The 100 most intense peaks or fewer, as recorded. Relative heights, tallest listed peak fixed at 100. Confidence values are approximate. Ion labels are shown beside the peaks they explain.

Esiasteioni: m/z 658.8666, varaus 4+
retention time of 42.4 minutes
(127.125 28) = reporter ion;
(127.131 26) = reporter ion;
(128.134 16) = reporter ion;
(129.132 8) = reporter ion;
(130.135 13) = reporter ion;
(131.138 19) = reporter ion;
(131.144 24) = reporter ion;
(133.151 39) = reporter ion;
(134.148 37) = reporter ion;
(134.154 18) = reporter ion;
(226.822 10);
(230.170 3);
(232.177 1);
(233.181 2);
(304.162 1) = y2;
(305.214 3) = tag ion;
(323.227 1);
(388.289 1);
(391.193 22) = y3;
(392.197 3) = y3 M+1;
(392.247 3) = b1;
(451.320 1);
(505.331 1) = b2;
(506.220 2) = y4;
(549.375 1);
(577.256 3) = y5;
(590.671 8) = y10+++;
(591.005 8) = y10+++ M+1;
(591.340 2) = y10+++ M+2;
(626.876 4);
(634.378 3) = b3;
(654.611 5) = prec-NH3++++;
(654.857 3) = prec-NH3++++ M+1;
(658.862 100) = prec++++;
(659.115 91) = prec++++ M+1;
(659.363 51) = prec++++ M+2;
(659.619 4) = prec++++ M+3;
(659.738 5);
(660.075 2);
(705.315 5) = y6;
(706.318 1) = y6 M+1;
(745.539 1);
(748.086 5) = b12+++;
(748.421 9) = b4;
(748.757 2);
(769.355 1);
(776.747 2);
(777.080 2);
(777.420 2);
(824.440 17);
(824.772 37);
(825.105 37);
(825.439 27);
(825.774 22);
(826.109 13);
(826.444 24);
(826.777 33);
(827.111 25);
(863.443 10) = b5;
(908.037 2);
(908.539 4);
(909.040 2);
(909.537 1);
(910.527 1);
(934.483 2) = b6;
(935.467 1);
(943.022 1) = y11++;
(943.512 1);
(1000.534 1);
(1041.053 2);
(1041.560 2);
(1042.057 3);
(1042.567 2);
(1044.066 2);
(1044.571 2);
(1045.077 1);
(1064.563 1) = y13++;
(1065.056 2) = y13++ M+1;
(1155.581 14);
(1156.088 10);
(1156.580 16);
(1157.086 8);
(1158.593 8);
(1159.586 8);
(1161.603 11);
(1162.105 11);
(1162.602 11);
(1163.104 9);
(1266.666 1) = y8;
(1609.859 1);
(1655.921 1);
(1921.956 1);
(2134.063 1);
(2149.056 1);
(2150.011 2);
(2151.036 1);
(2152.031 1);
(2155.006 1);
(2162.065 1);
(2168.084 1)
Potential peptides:
1) [TMTpro]-SLENDAK[TMTpro]K[TMTpro]EQADSER (99%)
Mods: a TMTpro tag on the N-terminus, a TMTpro tag on K7 and a TMTpro tag on K8; Elemental formula: C92[13C]21H189N25[15N]6O39; Monoisotopic mass: 2631.4286 Da; Bonds covered: 12 of 14; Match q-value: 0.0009; From protein: Uncharacterized protein (Bd2697, Q6MJS2); Residues: 86-100; Species: Bdellovibrio bacteriovorus

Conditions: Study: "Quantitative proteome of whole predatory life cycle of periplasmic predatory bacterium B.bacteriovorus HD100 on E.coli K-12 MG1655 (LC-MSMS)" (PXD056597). Sample organism: Bdellovibrio bacteriovorus HD100. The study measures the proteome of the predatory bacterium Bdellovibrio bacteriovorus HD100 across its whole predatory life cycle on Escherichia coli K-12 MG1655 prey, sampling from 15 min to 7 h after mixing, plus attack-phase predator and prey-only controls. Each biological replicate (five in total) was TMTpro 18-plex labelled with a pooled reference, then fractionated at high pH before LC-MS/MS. Sample details: strain: HD100 and K-12 MG1655; material: cell pellet; genotype: wild type; medium: Ca/HEPES buffer. Protease: trypsin. The experiment used Orbitrap Fusion Lumos as its mass spectrometer.